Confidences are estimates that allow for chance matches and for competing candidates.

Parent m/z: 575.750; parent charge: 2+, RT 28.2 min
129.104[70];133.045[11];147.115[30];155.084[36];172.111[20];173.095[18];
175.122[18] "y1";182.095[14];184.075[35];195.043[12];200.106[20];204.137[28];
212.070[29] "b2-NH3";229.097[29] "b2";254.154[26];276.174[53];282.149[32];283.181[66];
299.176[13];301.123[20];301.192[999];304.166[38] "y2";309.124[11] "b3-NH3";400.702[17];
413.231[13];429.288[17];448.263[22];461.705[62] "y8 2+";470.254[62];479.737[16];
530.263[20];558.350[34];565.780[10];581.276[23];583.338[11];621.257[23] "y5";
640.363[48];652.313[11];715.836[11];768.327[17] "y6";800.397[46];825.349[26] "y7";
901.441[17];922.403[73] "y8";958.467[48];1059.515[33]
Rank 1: NNPGFSDDER
Confidence in the match: fairly high
Competing matches: -
Modified residues: none | Intensity explained: 14% | Bond coverage: 6 of 9 | Source protein: Apurinic/apyrimidinic endonuclease (xth, A0A1D2LXK3) | Taxon: Brochothrix thermosphacta | Neutral mass: 1149.485 Da | Stretches of unproven order: S6-D8

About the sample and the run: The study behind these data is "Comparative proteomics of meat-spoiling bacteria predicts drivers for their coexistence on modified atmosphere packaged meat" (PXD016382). Experimental condition: material: bacterial cells; medium: meat simulation medium; time: exponential growth phase. Proteins were subjected to digestion with trypsin. MS instrument: Q Exactive HF-X | fragmentation: HCD.